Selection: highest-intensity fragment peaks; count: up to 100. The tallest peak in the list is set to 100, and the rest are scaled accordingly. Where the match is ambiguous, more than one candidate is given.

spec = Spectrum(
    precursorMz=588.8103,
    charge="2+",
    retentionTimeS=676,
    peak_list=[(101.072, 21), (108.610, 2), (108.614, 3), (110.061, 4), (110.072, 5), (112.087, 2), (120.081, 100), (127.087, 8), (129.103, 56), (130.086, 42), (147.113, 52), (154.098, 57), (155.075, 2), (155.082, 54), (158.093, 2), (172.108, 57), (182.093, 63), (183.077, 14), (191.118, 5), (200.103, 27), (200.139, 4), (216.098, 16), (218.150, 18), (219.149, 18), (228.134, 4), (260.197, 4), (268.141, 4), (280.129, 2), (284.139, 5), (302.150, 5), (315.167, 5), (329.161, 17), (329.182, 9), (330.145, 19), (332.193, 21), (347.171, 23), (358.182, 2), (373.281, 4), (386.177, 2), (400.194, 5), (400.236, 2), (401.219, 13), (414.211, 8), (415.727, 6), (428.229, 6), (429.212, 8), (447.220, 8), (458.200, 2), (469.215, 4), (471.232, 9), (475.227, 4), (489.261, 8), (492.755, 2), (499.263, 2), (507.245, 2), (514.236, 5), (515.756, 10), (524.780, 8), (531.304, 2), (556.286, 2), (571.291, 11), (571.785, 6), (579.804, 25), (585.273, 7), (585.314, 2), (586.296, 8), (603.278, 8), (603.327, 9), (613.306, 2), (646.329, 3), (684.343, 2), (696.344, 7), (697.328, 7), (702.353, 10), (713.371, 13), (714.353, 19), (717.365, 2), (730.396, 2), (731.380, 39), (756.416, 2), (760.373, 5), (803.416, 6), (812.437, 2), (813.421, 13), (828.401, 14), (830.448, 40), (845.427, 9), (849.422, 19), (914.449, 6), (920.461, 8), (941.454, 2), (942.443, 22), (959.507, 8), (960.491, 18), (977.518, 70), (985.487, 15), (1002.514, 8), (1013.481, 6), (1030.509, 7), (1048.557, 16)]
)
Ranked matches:
1. QAFVQRDNAK, 99%
Formula: C50H81N17O16
Theoretical neutral mass: 1175.6047 Da
Precursor mass error: +1.1 ppm
Explained intensity: 73%
Bonds covered: 9 of 9
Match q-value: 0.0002
Observed mass: 1175.606 Da
Order taken from the database: none
Annotated peaks: 101.072 a1; 112.087 imm(R-NH3); 120.081 imm(F); 129.103 y1-H2O; 130.086 y1-NH3; 147.113 y1; 172.108 a2; 182.093 b2-H2O; 183.077 b2-NH3; 200.103 b2; 200.139 y2-H2O; 218.150 y2; 228.134 int VQ; 315.167 y3-NH3; 329.161 b3-H2O; 330.145 b3-NH3; 332.193 y3; 347.171 b3; 386.177 int RDN; 400.194 int QRD; 414.211 b7-H2O^2; 415.727 y7^2; 428.229 b4-H2O; 429.212 b4-NH3; 447.220 y4; 471.232 b8-H2O^2; 489.261 y8^2; 499.263 int VQRD; 507.245 b9-NH3^2; 514.236 int QRDN; 515.756 b9^2; 524.780 y9^2; 531.304 int FVQR; 556.286 b5-H2O; 579.804 parent-H2O^2; 585.314 y5-H2O; 586.296 y5-NH3; 603.327 y5; 713.371 b6-NH3; 714.353 y6-NH3; 730.396 b6; 731.380 y6; 812.437 y7-H2O; 813.421 y7-NH3; 828.401 b7-NH3; 830.448 y7; 845.427 b7; 941.454 b8-H2O; 942.443 b8-NH3; 959.507 y8-H2O; 960.491 y8-NH3; 977.518 y8; 1002.514 a9; 1013.481 b9-NH3; 1030.509 b9; 1048.557 y9

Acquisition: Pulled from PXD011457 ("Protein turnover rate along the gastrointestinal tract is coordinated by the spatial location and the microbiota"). Organism: Mus musculus. Sample conditions: fraction: SAX fraction pH 11. Proteins were cut into peptides with trypsin. Fragmentation was carried out by HCD.